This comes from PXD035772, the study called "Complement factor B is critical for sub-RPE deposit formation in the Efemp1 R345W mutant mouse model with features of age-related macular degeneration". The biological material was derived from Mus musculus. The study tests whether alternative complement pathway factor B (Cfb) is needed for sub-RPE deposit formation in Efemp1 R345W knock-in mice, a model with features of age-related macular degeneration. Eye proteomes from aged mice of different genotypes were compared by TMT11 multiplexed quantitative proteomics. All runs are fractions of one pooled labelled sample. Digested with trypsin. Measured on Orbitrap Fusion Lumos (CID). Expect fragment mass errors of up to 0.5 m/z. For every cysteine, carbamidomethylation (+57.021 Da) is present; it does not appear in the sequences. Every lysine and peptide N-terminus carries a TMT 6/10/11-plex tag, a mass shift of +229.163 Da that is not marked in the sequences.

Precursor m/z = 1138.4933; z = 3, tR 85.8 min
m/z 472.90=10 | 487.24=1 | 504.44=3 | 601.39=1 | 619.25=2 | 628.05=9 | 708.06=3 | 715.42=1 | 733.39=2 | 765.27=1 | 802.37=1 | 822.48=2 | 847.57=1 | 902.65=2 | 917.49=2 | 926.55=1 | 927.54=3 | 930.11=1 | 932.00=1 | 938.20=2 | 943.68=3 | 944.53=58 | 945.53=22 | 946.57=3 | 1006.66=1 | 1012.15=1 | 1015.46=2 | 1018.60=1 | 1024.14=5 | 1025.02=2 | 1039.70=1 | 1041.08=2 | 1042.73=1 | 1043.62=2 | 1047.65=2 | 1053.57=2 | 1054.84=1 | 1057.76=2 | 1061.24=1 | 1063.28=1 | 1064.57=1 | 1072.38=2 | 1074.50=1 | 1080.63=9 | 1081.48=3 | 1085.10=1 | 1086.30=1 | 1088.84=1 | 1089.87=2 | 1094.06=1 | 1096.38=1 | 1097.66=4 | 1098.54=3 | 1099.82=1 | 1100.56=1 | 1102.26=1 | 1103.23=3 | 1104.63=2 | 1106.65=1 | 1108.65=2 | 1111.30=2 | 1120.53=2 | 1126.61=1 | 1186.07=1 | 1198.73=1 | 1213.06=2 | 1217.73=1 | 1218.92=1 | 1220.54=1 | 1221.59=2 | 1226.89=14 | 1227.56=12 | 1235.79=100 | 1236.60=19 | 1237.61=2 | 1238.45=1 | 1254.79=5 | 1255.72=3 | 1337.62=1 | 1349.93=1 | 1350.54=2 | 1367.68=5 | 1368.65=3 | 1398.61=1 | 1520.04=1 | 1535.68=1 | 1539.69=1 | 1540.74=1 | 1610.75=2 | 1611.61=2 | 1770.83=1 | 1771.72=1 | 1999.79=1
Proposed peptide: DQQNSDTDSFGDACDNCPNVPNNDQK (0.99)
Mods: only the fixed ones; Formula: C130[13C]8H211N39[15N]2O56S2; Calculated mass: 3412.4574 Da; Mass error: +0.2 ppm; Share of listed intensity explained: 66%; Bond coverage: 9 of 25; Organism: Mus musculus; Precursor neutral mass: 3412.458 Da
Fragment ions:
504.44 → y2
944.53 → y6
472.90 → y6++
1254.79 → y9
628.05 → y9++
708.06 → y10++
902.65 → y13++
1024.14 → y16++
1097.66 → y17++
917.49 → b6
1367.68 → b10
943.68 → b15++
1080.63 → b17++
1235.79 → b20++
927.54 → y6-NH3
1226.89 → b20-H2O++
945.53 → y6 isotope
1255.72 → y9 isotope
1368.65 → b10 isotope